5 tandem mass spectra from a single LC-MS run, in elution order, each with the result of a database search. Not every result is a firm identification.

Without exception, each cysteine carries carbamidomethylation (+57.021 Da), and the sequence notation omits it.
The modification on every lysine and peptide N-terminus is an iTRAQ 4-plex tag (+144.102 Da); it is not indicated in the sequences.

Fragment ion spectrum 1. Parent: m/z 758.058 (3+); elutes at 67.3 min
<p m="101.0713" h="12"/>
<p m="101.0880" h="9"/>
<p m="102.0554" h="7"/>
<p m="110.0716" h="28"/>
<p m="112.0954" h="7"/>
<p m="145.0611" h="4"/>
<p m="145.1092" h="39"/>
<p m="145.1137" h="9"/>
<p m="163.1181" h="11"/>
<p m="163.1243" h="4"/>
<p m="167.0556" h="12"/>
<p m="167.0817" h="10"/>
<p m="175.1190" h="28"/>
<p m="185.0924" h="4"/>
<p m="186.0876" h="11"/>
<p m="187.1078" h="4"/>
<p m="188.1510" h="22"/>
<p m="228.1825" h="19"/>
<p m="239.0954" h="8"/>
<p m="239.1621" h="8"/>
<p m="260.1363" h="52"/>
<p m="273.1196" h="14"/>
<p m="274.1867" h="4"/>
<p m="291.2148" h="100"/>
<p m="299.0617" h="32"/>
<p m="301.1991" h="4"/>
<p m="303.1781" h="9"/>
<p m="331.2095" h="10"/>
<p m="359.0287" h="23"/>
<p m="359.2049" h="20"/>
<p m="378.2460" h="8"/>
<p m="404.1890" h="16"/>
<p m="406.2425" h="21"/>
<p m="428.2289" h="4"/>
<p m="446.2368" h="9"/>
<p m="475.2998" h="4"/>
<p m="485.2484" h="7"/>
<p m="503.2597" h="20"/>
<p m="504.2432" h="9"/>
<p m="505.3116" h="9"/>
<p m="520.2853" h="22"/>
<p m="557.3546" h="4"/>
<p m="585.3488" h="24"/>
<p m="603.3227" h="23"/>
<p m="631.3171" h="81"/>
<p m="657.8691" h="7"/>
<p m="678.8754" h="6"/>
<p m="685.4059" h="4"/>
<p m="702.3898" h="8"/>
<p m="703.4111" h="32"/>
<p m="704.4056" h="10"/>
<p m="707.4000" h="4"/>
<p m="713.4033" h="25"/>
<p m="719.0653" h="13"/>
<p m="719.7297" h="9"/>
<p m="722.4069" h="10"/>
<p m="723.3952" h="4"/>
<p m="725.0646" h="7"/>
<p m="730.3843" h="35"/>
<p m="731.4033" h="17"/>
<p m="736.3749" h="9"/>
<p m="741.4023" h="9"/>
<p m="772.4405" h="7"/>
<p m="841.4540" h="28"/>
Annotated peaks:
101.0713	imm. Q
145.0611	internal SG
145.1092	whole tag
167.0817	internal PS-H2O
185.0924	internal PS
186.0876	internal GQ
187.1078	internal VS
260.1363	b1
273.1196	internal SGQ
274.1867	y1-NH3
291.2148	y1
331.2095	a2
359.2049	b2
406.2425	y2
428.2289	b3-H2O
446.2368	b3
485.2484	b4-H2O
503.2597	b4
505.3116	y3
585.3488	internal PSAGK
603.3227	a5
631.3171	b5
657.8691	b11++
685.4059	y5-H2O
702.3898	a6
703.4111	y5
722.4069	y12-H3PO4++
725.0646	prec-H3PO4+++
730.3843	b6
Putative IDs:
1. DVSGQVPSAGKSS[Phospho]PTVDK as its M+1 isotope | 0.95
Monoisotopic mass: 2270.1521 Da | Cleavages seen: 11 of 17 | Taxon: Mus musculus | Neutral mass: 2271.152 Da (M+1 peak)

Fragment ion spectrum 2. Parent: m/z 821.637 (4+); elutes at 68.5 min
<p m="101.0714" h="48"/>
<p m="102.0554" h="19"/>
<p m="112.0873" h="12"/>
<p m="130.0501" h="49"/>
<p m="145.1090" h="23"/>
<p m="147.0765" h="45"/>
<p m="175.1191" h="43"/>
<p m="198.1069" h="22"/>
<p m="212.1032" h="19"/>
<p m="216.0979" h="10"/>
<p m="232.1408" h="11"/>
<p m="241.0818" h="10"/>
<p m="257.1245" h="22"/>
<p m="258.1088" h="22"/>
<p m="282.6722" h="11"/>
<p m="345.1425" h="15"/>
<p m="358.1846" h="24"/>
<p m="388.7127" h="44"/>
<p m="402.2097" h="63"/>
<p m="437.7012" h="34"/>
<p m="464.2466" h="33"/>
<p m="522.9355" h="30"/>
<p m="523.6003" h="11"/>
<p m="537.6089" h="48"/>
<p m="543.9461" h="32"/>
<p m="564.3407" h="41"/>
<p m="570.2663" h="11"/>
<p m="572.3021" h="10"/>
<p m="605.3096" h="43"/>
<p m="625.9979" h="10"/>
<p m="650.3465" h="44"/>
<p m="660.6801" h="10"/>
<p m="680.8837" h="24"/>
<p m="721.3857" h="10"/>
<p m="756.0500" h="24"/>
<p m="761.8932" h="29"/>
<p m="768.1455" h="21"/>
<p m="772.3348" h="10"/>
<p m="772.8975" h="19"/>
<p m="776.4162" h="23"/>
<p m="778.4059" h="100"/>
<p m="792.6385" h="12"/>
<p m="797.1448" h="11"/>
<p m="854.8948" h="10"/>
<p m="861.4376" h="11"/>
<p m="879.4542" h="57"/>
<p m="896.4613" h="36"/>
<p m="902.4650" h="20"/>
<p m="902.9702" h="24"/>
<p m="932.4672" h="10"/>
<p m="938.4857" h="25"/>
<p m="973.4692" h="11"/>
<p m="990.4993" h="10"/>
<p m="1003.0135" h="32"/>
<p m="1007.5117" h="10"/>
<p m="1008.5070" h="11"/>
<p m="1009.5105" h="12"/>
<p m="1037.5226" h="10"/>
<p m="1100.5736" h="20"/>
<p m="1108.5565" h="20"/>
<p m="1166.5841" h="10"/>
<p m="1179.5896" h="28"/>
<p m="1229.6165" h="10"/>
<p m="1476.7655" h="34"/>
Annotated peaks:
101.0714	imm. Q
112.0873	imm. R-NH3
145.1090	whole tag
175.1191	y1
216.0979	internal GSA
232.1408	b1
402.2097	b3-H3PO4
464.2466	y4
650.3465	y6
721.3857	y7
778.4059	y8
854.8948	b17-H3PO4++
861.4376	y9-H2O
879.4542	y9
1007.5117	y10
1008.5070	y10 M+1
1009.5105	y10 M+2
1108.5565	y11
1179.5896	y12
1476.7655	y15
Putative IDs:
1. STS[Phospho]PTRGGGGSAAARTS[Phospho]PTVATQTGASVTSTR as its M+1 isotope | 0.50
2. STS[Phospho]PTRGGGGS[Phospho]AAARTSPTVATQTGASVTSTR as its M+1 isotope | 0.10
3. ST[Phospho]SPTRGGGGSAAARTS[Phospho]PTVATQTGASVTSTR as its M+1 isotope | 0.10
4. STS[Phospho]PT[Phospho]RGGGGSAAARTSPTVATQTGASVTSTR as its M+1 isotope | 0.05
Same sequence; the site is what is uncertain.
Neutral mass: 3282.519 Da (M+1 peak)

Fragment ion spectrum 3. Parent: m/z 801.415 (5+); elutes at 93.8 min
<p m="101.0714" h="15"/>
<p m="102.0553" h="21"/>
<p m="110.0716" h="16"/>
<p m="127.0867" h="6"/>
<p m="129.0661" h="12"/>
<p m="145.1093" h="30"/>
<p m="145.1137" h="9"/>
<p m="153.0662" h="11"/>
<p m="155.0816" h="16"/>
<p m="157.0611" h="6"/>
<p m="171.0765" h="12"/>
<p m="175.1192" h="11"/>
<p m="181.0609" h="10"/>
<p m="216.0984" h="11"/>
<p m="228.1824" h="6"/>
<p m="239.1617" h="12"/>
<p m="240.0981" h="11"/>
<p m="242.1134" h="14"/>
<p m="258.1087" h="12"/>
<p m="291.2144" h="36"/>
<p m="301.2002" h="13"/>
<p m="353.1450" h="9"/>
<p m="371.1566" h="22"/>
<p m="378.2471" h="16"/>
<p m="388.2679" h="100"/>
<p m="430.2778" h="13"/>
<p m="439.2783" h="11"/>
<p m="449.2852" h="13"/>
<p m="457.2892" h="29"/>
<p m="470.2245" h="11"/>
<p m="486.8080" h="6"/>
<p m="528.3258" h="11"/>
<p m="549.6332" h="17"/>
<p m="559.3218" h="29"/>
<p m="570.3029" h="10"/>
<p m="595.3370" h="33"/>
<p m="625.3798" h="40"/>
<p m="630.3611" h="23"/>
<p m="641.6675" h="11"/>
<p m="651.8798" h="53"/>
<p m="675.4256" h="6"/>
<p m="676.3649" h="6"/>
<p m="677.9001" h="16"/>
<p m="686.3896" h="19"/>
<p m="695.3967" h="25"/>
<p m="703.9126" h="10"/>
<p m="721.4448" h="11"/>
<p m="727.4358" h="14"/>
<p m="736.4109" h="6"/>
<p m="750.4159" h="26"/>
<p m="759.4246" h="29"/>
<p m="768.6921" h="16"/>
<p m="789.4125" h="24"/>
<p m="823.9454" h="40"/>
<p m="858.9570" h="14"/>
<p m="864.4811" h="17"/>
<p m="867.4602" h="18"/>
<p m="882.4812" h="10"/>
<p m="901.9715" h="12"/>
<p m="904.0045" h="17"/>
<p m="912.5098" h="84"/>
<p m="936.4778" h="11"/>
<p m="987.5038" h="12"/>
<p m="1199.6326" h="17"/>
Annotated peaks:
101.0714	imm. Q
102.0553	imm. E
127.0867	internal PG-CO
145.1093	whole tag
155.0816	internal PG
216.0984	internal SQ
240.0981	internal QE-H2O
242.1134	internal PGS
258.1087	internal QE
291.2144	y1
371.1566	internal PGSE
388.2679	y2
430.2778	b3
457.2892	y3-H3PO4
470.2245	internal PGSEV
528.3258	y4-H3PO4
559.3218	b4
595.3370	b9++
625.3798	y5-H3PO4
630.3611	b5
651.8798	b10++
676.3649	y9++
677.9001	y10-H3PO4++
686.3896	b11-H2O++
695.3967	b11++
727.4358	y11-H3PO4++
750.4159	b12-H2O++
759.4246	b12++
823.9454	b13++
867.4602	b14++
882.4812	y7-H3PO4
901.9715	b15-H2O++
912.5098	y15-H3PO4++
Putative IDs:
1. LTAEATGKELSQESSSTAPGSEVTVKQEPAS[Phospho]PK as its M+2 isotope | 0.99
Monoisotopic mass: 4000.0377 Da | Cleavages seen: 12 of 32 | Taxon: Mus musculus | Neutral mass: 4002.039 Da (M+2 peak)

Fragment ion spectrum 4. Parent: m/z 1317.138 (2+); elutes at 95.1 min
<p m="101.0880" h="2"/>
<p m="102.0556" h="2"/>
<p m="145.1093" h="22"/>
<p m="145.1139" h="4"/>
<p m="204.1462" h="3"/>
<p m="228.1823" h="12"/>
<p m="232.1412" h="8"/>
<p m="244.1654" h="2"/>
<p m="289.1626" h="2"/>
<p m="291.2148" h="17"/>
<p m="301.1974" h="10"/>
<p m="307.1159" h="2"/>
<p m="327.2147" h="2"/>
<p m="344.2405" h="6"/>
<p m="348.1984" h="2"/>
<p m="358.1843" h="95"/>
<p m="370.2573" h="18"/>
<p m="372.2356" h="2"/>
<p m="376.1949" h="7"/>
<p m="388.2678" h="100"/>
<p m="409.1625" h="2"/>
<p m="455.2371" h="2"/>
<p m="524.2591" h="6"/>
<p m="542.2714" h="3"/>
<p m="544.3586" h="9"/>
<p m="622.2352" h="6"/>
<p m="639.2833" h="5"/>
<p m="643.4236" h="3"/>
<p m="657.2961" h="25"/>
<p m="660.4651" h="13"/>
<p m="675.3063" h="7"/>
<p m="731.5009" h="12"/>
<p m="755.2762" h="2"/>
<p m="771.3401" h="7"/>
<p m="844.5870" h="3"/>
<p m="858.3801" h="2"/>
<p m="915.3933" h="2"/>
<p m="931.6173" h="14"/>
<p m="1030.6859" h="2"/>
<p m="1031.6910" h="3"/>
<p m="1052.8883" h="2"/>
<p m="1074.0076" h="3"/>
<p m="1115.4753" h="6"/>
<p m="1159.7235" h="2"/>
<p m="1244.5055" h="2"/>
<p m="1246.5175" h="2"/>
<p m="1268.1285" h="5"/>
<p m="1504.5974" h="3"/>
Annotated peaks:
102.0556	imm. E
145.1093	whole tag
204.1462	a1
232.1412	b1
289.1626	b2
291.2148	y1
344.2405	internal AK
358.1843	b3-H3PO4
370.2573	y2-H2O
388.2678	y2
455.2371	b4-H3PO4
542.2714	b5-H3PO4
544.3586	internal SLAK
622.2352	b5-H2O
657.2961	b6-H3PO4
660.4651	y3
731.5009	y4
755.2762	b6
771.3401	b7-H3PO4
844.5870	y5
915.3933	b9-H3PO4
931.6173	y6
1030.6859	y7
1031.6910	y7 M+1
1074.0076	b19-H3PO4++
1115.4753	b11-H3PO4
1159.7235	y8
1244.5055	b12-H3PO4
1504.5974	b14-H3PO4
Putative IDs:
1. SGS[Phospho]PSDNSGAEEMEVSLAKPK as its M+1 isotope | 0.90
2. SGSPS[Phospho]DNSGAEEMEVSLAKPK as its M+1 isotope | 0.05
Same sequence; the site is what is uncertain.
Monoisotopic mass: 2631.2464 Da | Cleavages seen: 11 of 20 | Taxon: Mus musculus | Neutral mass: 2632.261 Da (M+1 peak)

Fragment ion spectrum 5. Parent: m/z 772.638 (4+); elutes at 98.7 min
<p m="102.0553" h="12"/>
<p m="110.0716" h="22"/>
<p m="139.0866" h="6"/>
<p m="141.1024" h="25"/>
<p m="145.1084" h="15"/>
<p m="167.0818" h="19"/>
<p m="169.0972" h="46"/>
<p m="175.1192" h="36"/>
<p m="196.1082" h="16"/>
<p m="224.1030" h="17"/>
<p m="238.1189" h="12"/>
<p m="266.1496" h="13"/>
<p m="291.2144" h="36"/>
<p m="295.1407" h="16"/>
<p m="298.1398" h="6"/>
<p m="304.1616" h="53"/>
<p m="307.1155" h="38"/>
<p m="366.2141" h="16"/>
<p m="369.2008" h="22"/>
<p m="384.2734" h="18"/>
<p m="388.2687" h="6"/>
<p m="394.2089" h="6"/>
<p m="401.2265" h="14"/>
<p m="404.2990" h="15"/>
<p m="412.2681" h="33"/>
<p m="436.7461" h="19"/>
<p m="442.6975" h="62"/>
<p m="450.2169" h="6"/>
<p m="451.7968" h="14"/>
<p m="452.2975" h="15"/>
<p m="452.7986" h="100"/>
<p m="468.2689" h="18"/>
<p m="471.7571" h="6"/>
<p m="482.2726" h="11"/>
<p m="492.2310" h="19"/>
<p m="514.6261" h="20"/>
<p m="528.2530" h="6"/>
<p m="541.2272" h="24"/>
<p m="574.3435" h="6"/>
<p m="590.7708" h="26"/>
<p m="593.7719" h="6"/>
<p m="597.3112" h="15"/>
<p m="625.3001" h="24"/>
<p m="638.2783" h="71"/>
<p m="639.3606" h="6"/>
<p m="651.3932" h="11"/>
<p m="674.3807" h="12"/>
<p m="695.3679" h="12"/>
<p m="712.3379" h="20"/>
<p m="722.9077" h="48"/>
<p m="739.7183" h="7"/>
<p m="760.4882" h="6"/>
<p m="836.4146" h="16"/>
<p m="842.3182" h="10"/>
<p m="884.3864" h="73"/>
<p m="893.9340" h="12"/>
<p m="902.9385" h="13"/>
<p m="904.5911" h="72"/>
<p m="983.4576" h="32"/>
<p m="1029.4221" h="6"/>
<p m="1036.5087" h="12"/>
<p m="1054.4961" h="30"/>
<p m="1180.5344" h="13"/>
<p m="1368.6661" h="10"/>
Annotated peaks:
102.0553	imm. E
110.0716	imm. H
141.1024	internal PA-CO
145.1084	whole tag
169.0972	internal PA
266.1496	internal PPA
291.2144	y1
298.1398	internal PAE
369.2008	b2
404.2990	y2
442.6975	b7++
452.7986	y5++
468.2689	b3
482.2726	y10+++
492.2310	b8++
514.6261	y11+++
541.2272	internal PAEQD
574.3435	y7++
590.7708	b11-H3PO4++
597.3112	b4
638.2783	internal PPAEQD
674.3807	y9++
712.3379	b5
722.9077	y10++
884.3864	b7
904.5911	y5
983.4576	b8
1054.4961	b9
1180.5344	b11-H3PO4
Putative IDs:
1. SHVEDGDVAGS[Phospho]PAVPPAEQDPMKLK as its M+1 isotope | 0.99
Monoisotopic mass: 3085.5157 Da | Cleavages seen: 14 of 24 | Taxon: Mus musculus | Neutral mass: 3086.523 Da (M+1 peak)

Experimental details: The sample analysed here came from Mus musculus. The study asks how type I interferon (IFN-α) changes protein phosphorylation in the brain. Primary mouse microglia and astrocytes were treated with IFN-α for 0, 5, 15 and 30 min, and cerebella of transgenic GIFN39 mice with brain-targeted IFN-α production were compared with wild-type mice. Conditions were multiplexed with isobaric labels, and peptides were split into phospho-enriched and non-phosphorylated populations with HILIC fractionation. Experimental condition: material: primary astrocytes; extract: singly phosphorylated peptides; fraction: 2. The protein sample was treated with trypsin for digestion. MS/MS acquired on Q Exactive.